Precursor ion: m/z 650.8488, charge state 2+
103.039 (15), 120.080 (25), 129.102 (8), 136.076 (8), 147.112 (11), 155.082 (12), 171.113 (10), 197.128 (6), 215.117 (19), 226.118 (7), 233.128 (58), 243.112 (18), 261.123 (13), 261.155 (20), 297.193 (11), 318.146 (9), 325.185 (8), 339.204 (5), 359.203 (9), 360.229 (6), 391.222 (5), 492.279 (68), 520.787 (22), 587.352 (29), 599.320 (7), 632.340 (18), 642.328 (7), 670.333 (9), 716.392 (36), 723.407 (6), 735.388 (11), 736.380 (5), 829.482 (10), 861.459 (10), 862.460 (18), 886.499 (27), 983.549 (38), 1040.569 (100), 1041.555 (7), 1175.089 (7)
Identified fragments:
- 120.08: imm(F)
- 129.10: y1-H2O+
- 147.11: y1+
- 155.08: internal-GP
- 171.11: internal-GL
- 233.13: a2+
- 243.11: b2-H2O+
- 261.12: b2+
- 261.16: y2+
- 318.15: b3+
- 325.19: internal-GPGL
- 360.23: y3+
- 492.28: y10++
- 520.79: y11++
- 587.35: y6+
- 642.33: precursor-NH3++
- 716.39: y7+
- 829.48: y8+
- 886.50: y9+
- 983.55: y10+
- 1040.57: y11+
Putative peptide: (+42.01)-AFGPGLEGGLVNK
ID confidence: secure
Chemical formula: C59H93N15O18
Calculated mass: 1299.6823 Da
Precursor error: +0.6 ppm
Backbone bonds with an ion: 9 of 12
Protein's organism: Homo sapiens
Precursor neutral mass: 1299.683 Da

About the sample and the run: Source species: Homo sapiens. For digestion, trypsin was used. Peptides were fragmented with HCD.